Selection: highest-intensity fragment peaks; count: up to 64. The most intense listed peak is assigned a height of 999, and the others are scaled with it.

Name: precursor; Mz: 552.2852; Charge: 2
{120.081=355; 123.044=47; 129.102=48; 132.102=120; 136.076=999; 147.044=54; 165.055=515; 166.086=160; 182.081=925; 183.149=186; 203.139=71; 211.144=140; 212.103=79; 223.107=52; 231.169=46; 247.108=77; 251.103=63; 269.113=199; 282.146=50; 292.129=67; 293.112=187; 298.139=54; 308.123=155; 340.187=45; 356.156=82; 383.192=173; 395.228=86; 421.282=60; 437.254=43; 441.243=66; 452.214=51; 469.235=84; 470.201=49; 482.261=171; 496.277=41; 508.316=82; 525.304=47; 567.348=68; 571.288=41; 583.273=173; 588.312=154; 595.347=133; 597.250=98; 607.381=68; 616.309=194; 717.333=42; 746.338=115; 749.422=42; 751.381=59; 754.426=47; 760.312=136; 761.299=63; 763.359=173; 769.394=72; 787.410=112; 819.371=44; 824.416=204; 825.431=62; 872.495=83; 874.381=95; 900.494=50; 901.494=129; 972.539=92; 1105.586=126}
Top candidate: SPPIIVGEEY [99%]
Modifications: none | Formula: C51H78N10O17 | Monoisotopic mass: 1102.5546 Da | Protein's organism: Homo sapiens | Precursor neutral mass: 1102.556 Da | Residues the ladder does not order: S1-P3, G7-E9
Annotation: imm. Y 136.076; y1 182.081; b3 282.146; y2-H2O 293.112; b4 395.228; PPII internal 421.282; b5 508.316; b6 607.381

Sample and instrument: Sampled organism(s): Homo sapiens. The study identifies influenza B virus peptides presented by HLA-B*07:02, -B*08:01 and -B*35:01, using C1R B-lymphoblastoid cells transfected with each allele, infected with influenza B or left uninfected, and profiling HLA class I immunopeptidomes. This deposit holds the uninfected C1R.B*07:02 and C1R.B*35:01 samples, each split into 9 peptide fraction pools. The samples were not digested with a protease. The instrument was Q Exactive.